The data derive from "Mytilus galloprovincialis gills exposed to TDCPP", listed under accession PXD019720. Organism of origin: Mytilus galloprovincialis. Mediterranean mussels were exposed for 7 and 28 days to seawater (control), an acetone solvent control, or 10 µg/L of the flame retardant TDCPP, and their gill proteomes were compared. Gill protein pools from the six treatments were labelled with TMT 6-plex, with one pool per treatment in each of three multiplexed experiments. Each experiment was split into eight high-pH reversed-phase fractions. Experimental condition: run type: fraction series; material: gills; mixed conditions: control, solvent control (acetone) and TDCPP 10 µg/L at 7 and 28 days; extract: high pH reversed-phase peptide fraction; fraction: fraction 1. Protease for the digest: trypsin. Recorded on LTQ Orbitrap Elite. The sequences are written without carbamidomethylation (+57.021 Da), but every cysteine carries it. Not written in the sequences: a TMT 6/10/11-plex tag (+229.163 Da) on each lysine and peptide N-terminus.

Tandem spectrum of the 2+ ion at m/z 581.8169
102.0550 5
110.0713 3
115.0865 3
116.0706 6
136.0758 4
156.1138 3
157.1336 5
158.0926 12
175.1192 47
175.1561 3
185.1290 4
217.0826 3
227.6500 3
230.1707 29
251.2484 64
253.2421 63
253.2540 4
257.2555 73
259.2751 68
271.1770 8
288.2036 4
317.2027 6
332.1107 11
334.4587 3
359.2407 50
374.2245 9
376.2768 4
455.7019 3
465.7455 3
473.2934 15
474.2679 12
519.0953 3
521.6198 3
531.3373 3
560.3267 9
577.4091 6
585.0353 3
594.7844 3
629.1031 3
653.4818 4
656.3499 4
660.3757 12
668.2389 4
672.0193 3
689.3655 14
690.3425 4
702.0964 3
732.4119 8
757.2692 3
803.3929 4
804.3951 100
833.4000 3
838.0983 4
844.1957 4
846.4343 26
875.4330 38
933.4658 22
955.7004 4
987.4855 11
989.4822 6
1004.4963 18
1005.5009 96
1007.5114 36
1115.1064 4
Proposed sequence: SGVSEDALR (confident)
Modifications: only the fixed ones; Calculated mass: 1161.6193 Da; Mass error: -0.0 ppm; Backbone bonds with an ion: 8 of 8; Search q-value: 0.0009; Measured neutral mass: 1161.619 Da; Stretches of unproven order: none
Ions assigned: {"102.06": "imm(E)", "158.09": "y1-17", "175.12": "y1", "230.17": "tag ion", "271.18": "y2-17", "288.20": "y2", "317.20": "b1", "332.11": "SED internal", "359.24": "y3", "374.22": "b2", "473.29": "b3", "474.27": "y4", "560.33": "b4", "689.37": "b5", "690.34": "y6", "804.40": "b6", "846.43": "y8", "875.43": "b7"}